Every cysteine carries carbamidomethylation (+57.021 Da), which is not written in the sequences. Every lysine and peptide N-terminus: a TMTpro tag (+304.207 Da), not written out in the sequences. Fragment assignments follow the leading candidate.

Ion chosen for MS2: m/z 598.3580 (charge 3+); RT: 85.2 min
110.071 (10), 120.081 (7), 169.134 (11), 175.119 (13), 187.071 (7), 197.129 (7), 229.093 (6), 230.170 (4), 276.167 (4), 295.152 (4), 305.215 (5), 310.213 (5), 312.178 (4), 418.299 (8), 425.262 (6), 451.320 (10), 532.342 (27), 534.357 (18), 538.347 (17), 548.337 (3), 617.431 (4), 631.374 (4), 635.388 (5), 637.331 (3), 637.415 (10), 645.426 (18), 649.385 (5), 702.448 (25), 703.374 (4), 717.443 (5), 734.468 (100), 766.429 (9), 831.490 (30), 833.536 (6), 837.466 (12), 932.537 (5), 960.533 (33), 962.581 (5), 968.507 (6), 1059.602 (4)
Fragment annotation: 175.119 (y1 +R), 312.178 (y2 +H), 425.262 (y3 +I), 538.347 (y4 +I), 637.415 (y5 +V), 734.468 (y6 +P), 833.536 (y7 +V), 962.581 (y8 +E), 631.374 (y11++ +LGE), 418.299 (b1 +L), 532.342 (b2 +N), 645.426 (b3 +L), 702.448 (b4 +G), 831.490 (b5 +E), 960.533 (b6 +E), 1059.602 (b7 +V), 295.152 (y2-NH3), 717.443 (y6-NH3), 617.431 (a3), 932.537 (a6), 169.134 (internal VP-CO), 187.071 (internal GE), 197.129 (internal VP), 310.213 (internal PVI), 110.071 (imm H), 305.215 (intact tag)
Best candidate: LNLGEEVPVIIHR
How sure: 99%
Mods: only the fixed ones | Molecular formula: C75[13C]7H138N20[15N]2O22 | Theoretical neutral mass: 1792.0532 Da | Share of listed intensity explained: 80% | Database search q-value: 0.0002 | Protein: Ganglioside-induced differentiation-associated protein 1-like 1 (Gdap1l1, B4F774) | Residues: 103-115

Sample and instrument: The sample derives from Rattus norvegicus. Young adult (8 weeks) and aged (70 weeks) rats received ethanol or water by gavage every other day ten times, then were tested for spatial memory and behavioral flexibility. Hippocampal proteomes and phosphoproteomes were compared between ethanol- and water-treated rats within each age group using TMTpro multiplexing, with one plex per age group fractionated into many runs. Conditions of this sample: material: hippocampus; time: young adult (8 weeks old at start); tmt mix: ethanol gavage and water gavage rats; fraction: 6. Digestion of the proteins employed trypsin. Acquisition instrument: Q Exactive HF.